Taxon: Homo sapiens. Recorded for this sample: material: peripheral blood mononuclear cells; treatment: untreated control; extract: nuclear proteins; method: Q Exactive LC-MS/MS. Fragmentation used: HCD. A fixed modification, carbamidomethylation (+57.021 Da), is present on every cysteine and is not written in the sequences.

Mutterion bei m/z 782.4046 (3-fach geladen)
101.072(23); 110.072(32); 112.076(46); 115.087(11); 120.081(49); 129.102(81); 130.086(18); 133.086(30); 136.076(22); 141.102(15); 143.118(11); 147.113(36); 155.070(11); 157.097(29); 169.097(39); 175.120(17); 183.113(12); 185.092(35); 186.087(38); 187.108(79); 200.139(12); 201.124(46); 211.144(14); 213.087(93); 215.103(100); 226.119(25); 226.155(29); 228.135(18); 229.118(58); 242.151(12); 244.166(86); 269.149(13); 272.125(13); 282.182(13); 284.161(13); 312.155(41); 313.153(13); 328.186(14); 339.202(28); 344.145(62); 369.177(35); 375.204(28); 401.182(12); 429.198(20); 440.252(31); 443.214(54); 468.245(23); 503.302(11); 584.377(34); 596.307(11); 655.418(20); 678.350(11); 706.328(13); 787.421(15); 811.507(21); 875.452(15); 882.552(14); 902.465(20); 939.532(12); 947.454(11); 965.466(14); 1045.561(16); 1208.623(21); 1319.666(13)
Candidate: VDIDVPDVGVQGPDWHLKMPK, 0.99
Modifications: none; Monoisotopic mass: 2344.1886 Da; Precursor error: +1.5 ppm; Explained intensity: 47%; Bonds covered: 10 of 20; Taxon: Homo sapiens; Observed mass: 2344.192 Da
Explained peaks: 101.072 (Q immonium), 110.072 (H immonium), 129.102 (y1-H2O), 130.086 (y1-NH3), 147.113 (y1), 187.108 (a2), 215.103 (b2), 226.155 (y2-H2O), 244.166 (y2), 272.125 (int. DVG), 312.155 (int. DVP), 328.186 (b3), 344.145 (int. DID), 369.177 (int. PDVG), 375.204 (y3), 443.214 (b4), 468.245 (int. PDVGV), 503.302 (y4), 596.307 (y10-NH3++), 787.421 (y14-H2O++), 902.465 (y16++), 939.532 (y7), 1208.623 (y10), 1319.666 (y11-NH3)